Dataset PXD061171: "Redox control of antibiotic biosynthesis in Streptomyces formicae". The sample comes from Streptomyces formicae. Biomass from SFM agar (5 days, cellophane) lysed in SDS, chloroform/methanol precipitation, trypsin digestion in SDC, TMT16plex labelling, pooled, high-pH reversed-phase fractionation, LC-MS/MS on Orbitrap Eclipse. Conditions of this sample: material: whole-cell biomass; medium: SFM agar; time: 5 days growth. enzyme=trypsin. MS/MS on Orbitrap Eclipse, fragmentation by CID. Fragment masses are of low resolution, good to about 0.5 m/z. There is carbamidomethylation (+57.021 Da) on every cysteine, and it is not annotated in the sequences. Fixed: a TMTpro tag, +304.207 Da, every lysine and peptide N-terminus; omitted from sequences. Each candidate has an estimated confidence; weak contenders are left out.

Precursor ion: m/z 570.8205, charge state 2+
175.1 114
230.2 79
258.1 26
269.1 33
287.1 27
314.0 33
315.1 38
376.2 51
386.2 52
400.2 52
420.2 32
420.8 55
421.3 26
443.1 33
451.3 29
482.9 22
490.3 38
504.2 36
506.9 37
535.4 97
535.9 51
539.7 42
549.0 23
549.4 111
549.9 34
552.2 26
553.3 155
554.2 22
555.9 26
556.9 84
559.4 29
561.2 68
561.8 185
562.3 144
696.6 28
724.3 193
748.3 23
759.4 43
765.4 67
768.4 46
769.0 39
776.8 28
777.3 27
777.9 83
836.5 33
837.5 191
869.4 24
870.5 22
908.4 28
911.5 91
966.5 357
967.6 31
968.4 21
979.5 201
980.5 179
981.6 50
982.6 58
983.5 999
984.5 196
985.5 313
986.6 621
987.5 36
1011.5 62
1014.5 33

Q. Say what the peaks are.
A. 175.1: y1 +R; 765.4: y6; 376.2: b1 +A; 490.3: b2 +N; 724.3: b4 +AY; 837.5: b5 +L; 966.5: b6 +E; 287.1: y2-NH3; 400.2: y3-NH3; 748.3: y6-NH3; 561.8: parent-H2O²⁺; 967.6: b6 iso1

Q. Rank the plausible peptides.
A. ANAYLER, probability 95%

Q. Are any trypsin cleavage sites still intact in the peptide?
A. None.

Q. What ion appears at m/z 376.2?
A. The peak at m/z 376.2 is b1: the first residue (A), charge 1+.